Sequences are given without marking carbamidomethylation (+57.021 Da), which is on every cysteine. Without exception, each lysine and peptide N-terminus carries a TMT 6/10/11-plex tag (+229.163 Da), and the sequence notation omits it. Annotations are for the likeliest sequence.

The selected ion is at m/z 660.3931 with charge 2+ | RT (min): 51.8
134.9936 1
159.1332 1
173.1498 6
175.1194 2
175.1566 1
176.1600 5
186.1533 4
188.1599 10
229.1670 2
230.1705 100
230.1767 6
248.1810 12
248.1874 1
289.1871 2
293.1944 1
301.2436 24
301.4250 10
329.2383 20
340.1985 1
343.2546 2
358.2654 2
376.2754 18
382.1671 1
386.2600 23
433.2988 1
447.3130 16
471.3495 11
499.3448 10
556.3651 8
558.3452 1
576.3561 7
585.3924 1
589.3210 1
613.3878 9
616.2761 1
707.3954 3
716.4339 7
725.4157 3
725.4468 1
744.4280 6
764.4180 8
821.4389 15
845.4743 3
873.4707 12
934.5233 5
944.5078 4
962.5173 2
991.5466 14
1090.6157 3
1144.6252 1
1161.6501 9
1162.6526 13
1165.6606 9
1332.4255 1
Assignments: [(230.1705, "whole tag"), (301.2436, "a1"), (329.2383, "b1"), (358.2654, "a2"), (376.2754, "y1"), (386.2600, "b2"), (447.3130, "y2"), (471.3495, "a3"), (499.3448, "b3"), (556.3651, "b4"), (558.3452, "y3-18"), (576.3561, "y3"), (585.3924, "a5"), (613.3878, "b5"), (707.3954, "y4"), (716.4339, "a6"), (744.4280, "b6"), (764.4180, "y5"), (821.4389, "y6"), (845.4743, "a7"), (873.4707, "b7"), (934.5233, "y7"), (944.5078, "b8"), (991.5466, "y8")]
Matches:
#1 VGLGGMEAK	0.99
PTMs: only the fixed ones | Molecular formula: C52[13C]8H104N12[15N]2O16S | Calculated mass: 1318.7685 Da | Error: +2.4 ppm | Share of listed intensity explained: 74% | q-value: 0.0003 | Protein's organism: Mus musculus | Measured neutral mass: 1318.772 Da

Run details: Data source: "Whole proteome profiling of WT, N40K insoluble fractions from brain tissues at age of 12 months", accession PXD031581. Organism(s): Mus musculus. Recorded for this sample: run type: fraction series; material: hippocampus; time: 12 months of age; extract: RIPA-insoluble fraction (8 M urea, 2% SDS); tmt mix: wild type and N40K transgenic; fraction: 15. The digest was prepared with trypsin. Instrument: Q Exactive HF; fragmentation: HCD.